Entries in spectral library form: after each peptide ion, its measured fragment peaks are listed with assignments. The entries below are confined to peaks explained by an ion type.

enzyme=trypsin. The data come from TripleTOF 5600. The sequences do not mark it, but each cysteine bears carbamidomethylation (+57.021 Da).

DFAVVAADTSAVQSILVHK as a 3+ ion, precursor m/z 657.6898
1708.958   221 y17
1637.937   193 y16
1538.856   506 y15
1439.781   247 y14
1368.746   101 y13
1297.705   99 y12
1280.682   12 y12-NH3
1182.684   93 y11
1164.662   15 y11-H2O
1081.632   160 y10
994.609   135 y9
923.566   203 y8
824.494   169 y7
807.478   86 y7-NH3
806.484   17 y7-H2O
760.930   24 y15-H2O(2+)
696.437   148 y6
649.357   30 y12(2+)
532.276   71 b5
496.324   122 y4
433.206   313 b4
405.214   77 a4
383.239   91 y3
357.179   41 int. VAAD
334.141   847 b3
284.172   197 y2
266.161   120 y2-H2O
263.102   808 b2
258.108   60 int. AAD
237.133   43 int. VH
235.108   999 a2
199.143   32 int. VV
171.149   34 int. VV-CO
171.112   86 int. AV
147.112   32 y1
143.117   78 int. AV-CO
120.081   73 immonium F
110.071   45 immonium H
Confidence: 0.99